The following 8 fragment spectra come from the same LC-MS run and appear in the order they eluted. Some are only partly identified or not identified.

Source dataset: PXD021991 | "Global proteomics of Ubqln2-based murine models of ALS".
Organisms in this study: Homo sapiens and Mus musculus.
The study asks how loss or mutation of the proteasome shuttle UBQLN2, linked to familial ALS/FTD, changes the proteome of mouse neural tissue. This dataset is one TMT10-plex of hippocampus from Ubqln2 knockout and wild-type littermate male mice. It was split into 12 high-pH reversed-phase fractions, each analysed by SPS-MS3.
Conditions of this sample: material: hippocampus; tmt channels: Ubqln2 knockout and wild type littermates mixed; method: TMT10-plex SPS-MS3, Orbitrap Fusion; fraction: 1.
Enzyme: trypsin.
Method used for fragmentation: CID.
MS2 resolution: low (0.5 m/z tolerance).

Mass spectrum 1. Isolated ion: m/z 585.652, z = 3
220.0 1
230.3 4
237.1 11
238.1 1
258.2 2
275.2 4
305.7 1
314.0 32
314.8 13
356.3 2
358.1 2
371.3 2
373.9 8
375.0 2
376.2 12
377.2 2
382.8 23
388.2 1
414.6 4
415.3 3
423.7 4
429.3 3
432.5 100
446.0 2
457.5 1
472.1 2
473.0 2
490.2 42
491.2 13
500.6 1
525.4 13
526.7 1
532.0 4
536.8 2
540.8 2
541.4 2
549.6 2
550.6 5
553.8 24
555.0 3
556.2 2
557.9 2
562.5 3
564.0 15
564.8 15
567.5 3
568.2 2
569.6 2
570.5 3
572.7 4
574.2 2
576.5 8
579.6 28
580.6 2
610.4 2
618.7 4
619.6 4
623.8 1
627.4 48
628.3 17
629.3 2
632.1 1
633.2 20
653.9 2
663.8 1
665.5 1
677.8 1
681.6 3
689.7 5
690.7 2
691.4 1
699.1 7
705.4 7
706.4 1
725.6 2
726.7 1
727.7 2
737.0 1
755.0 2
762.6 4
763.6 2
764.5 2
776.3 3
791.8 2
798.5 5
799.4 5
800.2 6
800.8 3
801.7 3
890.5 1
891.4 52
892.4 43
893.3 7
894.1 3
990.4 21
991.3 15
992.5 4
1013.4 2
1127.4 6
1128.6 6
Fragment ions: 432.5: y5²⁺; 891.4: b6; 627.4: y3; 490.2: y2; 314.0: y3²⁺; 579.6: prec-H2O³⁺; 382.8: y4²⁺; 990.4: b7; 633.2: b9²⁺; 628.3: y3 isotope; 991.3: b7 isotope; 491.2: y2 isotope; 525.4: y7²⁺; 376.2: y1; 576.5: b3; 705.4: b4; 699.1: y10²⁺; 1127.4: b8; 429.3: b2; 776.3: b5; 764.5: y4; 377.2: y1 isotope; 706.4: b4 isotope
Candidates, best first: {"(+229.16)-QAFEADVHHNK(+229.16) picked at isotope +1": "99%"}
Protein match: MAGUK p55 subfamily member 3 (Mpp3, O88910)
Observed mass: 1753.934 Da (M+1 peak)

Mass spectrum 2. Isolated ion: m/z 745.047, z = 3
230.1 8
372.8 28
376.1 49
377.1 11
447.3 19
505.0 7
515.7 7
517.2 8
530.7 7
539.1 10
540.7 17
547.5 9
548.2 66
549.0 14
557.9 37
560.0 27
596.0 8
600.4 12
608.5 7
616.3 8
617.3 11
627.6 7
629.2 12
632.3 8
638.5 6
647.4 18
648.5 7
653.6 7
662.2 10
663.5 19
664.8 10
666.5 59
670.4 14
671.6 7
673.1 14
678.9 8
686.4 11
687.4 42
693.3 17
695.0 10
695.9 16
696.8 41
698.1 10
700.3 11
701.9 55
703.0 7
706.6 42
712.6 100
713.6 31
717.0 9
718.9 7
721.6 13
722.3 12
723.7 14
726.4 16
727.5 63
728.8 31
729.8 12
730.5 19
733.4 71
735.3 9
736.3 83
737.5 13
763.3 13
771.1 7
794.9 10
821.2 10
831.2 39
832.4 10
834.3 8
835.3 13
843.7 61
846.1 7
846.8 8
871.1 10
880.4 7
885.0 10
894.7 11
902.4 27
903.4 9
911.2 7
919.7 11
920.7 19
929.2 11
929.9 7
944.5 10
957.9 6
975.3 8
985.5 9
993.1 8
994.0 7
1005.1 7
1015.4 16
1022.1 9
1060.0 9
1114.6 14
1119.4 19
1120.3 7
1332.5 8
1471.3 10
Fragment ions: 712.6: prec-H3PO4³⁺; 736.3: b12-H2O²⁺; 548.2: y3; 843.7: b14²⁺; 666.5: b10²⁺; 701.9: b11²⁺; 376.1: y1; 696.8: b12-H3PO4²⁺; 831.2: y6; 557.9: y9²⁺; 372.8: y5²⁺; 902.4: y7; 560.0: b9-H3PO4²⁺ or b8²⁺; 1119.4: b8; 447.3: y2; 647.4: y4; 726.4: y5-H2O; 1114.6: y9; 763.3: y13²⁺; 617.3: b10-H3PO4²⁺; 377.1: y1 isotope; 929.2: b16²⁺; 832.4: y6 isotope; 885.0: b15-H2O²⁺; 903.4: y7 isotope; 846.8: y14²⁺; 834.3: b14-H2O²⁺; 1120.3: b8 isotope; 880.4: b16-H3PO4²⁺; 648.5: y4 isotope
Candidates, best first: {"(+229.16)-SHSS(+79.97)PSLNPDASPVTAK(+229.16)": "60%", "(+229.16)-SHS(+79.97)SPSLNPDASPVTAK(+229.16)": "15%", "(+229.16)-SHSSPS(+79.97)LNPDASPVTAK(+229.16)": "10%", "(+229.16)-S(+79.97)HSSPSLNPDASPVTAK(+229.16)": "5%"}
Same sequence; the site is what is uncertain.
Protein match: PH and SEC7 domain-containing protein 3 (Psd3, Q2PFD7)
Observed mass: 2232.119 Da

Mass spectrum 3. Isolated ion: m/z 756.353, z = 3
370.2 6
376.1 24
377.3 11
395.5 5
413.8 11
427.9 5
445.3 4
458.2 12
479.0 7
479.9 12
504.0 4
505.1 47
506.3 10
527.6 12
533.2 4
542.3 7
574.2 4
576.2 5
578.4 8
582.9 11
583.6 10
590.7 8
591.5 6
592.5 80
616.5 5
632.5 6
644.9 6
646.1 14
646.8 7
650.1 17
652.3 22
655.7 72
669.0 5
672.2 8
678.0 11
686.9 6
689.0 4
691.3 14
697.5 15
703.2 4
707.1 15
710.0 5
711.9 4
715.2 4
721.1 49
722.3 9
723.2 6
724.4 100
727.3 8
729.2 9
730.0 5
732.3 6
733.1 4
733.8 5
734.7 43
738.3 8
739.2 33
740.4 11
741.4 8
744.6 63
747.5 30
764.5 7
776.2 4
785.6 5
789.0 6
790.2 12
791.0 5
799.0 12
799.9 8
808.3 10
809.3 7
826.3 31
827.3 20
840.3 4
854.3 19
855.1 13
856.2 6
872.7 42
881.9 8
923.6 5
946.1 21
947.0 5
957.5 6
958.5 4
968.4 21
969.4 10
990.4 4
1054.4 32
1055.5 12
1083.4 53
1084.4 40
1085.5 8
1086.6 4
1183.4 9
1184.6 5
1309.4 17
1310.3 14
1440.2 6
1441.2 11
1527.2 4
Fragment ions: 592.5: y8²⁺; 655.7: b9²⁺; 1083.4: b7; 721.1: b10²⁺; 505.1: y2; 1084.4: b7 isotope; 739.2: y4; 826.3: y5; 376.1: y1; 652.3: y3; 968.4: b6 or y14²⁺; 946.1: b14²⁺; 827.3: y5 isotope; 854.3: b5; 650.1: y9²⁺; 1309.4: b9; 707.1: y10²⁺; 691.3: b4; 1310.3: b9 isotope; 799.0: b12-H2O²⁺; 740.4: y4 isotope; 413.8: y5²⁺; 808.3: y5-H2O or b12²⁺; 1183.4: y8; 590.7: b8²⁺; 542.3: b7²⁺; 957.5: y6; 1184.6: y8 isotope; 958.5: y6 isotope
Candidates, best first: {"(+229.16)-TSC(+57.02)LYNDPEMSSM(+15.99)EK(+229.16) picked at isotope +1": "90%", "(+229.16)-TSC(+57.02)LYN(+0.98)DPEMSSM(+15.99)EK(+229.16)": "5%"}
The 1 Da shift has two readings: isotope or deamidation.
Observed mass: 2266.037 Da (M+1 peak)

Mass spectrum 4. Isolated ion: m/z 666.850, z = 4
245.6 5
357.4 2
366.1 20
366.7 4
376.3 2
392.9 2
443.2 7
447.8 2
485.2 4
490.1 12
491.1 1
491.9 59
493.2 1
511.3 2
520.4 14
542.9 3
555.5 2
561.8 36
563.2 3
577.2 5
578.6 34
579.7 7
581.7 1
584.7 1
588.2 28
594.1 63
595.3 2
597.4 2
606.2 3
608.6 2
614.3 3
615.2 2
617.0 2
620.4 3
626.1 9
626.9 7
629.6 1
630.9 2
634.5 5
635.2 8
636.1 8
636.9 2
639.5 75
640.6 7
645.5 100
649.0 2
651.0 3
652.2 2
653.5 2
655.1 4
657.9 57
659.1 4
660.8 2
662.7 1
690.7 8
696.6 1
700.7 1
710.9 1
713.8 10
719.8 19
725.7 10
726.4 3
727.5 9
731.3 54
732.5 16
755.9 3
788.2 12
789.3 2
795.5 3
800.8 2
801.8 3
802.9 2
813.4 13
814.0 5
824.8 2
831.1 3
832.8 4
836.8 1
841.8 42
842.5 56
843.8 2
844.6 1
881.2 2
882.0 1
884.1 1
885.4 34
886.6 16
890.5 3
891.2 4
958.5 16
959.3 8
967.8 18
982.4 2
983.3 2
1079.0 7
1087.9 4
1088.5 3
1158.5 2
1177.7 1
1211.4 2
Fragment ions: 594.1: b3; 491.9: y10²⁺; 731.3: y7; 885.4: y9; 366.1: y7²⁺; 719.8: y15²⁺; 732.5: y7 isotope; 520.4: y11²⁺; 788.2: y8; 490.1: y4; 443.2: y9²⁺; 245.6: y4²⁺; 891.2: y18²⁺; 606.2: y13²⁺; 726.4: b11²⁺; 982.4: y10; 789.3: y8 isotope; 595.3: b3 isotope; 491.1: y4 isotope
Candidates, best first: {"(+229.16)-ARHISSSQELLGDGPPGPGSPMSR picked at isotope +2": "85%", "(+229.16)-ARHISSSQ(+0.98)ELLGDGPPGPGSPMSR picked at isotope +1": "5%"}
The 1 Da shift has two readings: isotope or deamidation.
Protein match: Caskin-1 (Caskin1, Q6P9K8)
Observed mass: 2663.371 Da (M+2 peak)

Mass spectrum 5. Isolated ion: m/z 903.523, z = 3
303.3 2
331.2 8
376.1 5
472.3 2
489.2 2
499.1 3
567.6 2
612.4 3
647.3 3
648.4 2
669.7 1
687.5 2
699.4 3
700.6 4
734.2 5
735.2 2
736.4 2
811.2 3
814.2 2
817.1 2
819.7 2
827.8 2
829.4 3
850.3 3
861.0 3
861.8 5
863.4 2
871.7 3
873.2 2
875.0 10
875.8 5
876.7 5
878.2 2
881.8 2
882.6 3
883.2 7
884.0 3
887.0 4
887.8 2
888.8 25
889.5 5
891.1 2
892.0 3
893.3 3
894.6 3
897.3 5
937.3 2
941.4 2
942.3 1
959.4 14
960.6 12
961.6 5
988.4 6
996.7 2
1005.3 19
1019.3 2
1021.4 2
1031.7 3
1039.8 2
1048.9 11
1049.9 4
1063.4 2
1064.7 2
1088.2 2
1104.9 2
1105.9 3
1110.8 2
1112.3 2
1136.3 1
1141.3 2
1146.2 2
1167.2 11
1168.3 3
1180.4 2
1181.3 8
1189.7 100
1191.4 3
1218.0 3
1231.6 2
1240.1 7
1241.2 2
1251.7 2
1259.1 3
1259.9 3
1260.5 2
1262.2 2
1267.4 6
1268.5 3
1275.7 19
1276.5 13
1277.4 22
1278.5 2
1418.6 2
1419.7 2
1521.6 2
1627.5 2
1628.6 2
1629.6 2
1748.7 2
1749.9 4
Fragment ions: 1189.7: y20²⁺; 1005.3: y16²⁺; 1167.2: b20²⁺; 1048.9: y17²⁺; 875.0: b14²⁺; 331.2: b1; 734.2: y5; 376.1: y1; 699.4: b5; 647.3: y4; 612.4: b4; 1031.7: b17²⁺; 499.1: b3; 811.2: b13²⁺; 1141.3: y19²⁺; 489.2: y2; 1418.6: y11; 863.4: y6; 735.2: y5 isotope; 1419.7: y11 isotope
Candidates, best first: {"(+229.16)-TPALSPQRPLTTQQPQ(+0.98)SGTLK(+229.16)": "65%", "(+229.16)-TPALSPQRPLTTQQ(+0.98)PQSGTLK(+229.16)": "10%", "(+229.16)-TPALSPQ(+0.98)RPLTTQQPQSGTLK(+229.16)": "5%", "(+229.16)-TPALSPQRPLTTQ(+0.98)QPQSGTLK(+229.16)": "5%"}
Same sequence; the site is what is uncertain.
Observed mass: 2707.547 Da

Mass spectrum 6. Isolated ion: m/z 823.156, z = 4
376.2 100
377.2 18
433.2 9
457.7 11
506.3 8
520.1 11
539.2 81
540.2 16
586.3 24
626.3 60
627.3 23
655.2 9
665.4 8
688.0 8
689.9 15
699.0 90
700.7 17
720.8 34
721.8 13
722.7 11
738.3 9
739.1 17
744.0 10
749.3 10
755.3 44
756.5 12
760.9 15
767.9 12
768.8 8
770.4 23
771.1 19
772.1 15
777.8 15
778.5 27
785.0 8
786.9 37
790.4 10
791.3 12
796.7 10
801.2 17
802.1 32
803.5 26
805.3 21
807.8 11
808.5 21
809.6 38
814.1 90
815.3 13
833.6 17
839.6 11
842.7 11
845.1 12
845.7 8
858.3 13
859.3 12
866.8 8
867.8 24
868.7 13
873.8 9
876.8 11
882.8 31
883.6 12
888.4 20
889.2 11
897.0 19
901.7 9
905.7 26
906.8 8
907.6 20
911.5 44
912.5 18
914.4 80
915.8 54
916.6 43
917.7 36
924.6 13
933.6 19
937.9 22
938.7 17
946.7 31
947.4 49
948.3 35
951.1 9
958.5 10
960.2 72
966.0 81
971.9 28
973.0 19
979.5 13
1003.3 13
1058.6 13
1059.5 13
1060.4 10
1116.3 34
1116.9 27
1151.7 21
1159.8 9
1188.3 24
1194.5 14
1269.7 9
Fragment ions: 376.2: y1; 539.2: y2; 914.4: b7; 626.3: y3; 915.8: y14²⁺; 947.4: b16²⁺; 755.3: y4; 1116.3: b19²⁺; 803.5: b13²⁺; 867.8: b14²⁺; 586.3: b3; 770.4: b5; 627.3: y3 isotope; 377.2: y1 isotope; 540.2: y2 isotope; 1059.5: y17²⁺ or b18²⁺; 756.5: y4 isotope; 1159.8: b20²⁺; 738.3: y4-NH3
Candidates, best first: {"(+229.16)-QEVIAGSPC(+57.02)SSLM(+15.99)EGTPQISSEESYK(+229.16) picked at isotope +1": "98%"}
Protein match: Ankyrin-2 (Ank2, Q8C8R3)
Observed mass: 3288.595 Da (M+1 peak)

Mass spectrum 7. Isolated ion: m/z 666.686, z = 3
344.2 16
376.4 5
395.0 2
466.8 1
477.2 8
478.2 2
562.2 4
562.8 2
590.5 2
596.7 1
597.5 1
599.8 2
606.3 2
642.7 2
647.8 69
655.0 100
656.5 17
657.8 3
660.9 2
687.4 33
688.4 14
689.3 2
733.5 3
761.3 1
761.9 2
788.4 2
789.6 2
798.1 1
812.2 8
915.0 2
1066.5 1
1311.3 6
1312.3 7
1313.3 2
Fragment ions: 647.8: b10-H2O²⁺; 687.4: y4; 656.5: b10²⁺; 344.2: y4²⁺; 688.4: y4 isotope; 477.2: y2; 376.4: y1; 562.2: b8²⁺; 395.0: y5²⁺; 478.2: y2 isotope; 788.4: y5; 1066.5: b7
Candidates, best first: {"(+229.16)-MPVC(+57.02)SFN(+0.98)GSTPITK(+229.16)": "90%"}
Protein match: Reticulon-3 (Rtn3, Q9ES97)
Observed mass: 1997.036 Da

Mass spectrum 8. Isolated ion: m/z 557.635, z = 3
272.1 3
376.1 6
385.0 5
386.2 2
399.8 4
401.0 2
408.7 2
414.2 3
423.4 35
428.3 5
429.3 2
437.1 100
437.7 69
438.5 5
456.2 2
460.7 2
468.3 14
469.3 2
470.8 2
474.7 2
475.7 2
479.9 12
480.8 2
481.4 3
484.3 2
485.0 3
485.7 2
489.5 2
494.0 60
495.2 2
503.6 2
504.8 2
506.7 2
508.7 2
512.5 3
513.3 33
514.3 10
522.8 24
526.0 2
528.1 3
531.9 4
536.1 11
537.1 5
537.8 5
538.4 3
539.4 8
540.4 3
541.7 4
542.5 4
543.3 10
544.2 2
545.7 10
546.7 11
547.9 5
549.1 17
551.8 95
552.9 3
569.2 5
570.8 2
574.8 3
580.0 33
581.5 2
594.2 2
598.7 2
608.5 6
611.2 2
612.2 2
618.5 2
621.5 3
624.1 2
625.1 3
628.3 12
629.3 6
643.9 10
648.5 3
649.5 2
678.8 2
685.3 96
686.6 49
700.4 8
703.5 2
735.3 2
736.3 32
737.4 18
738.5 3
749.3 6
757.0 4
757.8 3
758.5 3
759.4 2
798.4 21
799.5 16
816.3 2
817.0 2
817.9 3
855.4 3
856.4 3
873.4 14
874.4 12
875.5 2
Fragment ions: 437.1: b5²⁺; 685.3: y7; 551.8: prec-H2O³⁺; 494.0: b6²⁺; 513.3: y5; 580.0: b8²⁺; 736.3: b4; 522.8: b7²⁺; 798.4: y8; 737.4: b4 isotope; 468.3: y9²⁺; 873.4: b5; 628.3: y6; 514.3: y5 isotope; 643.9: b10²⁺; 629.3: y6 isotope; 272.1: y2; 855.4: b5-H2O
Candidates, best first: {"(+229.16)-MLFN(+0.98)HIGDGALPR": "95%"}
Observed mass: 1669.883 Da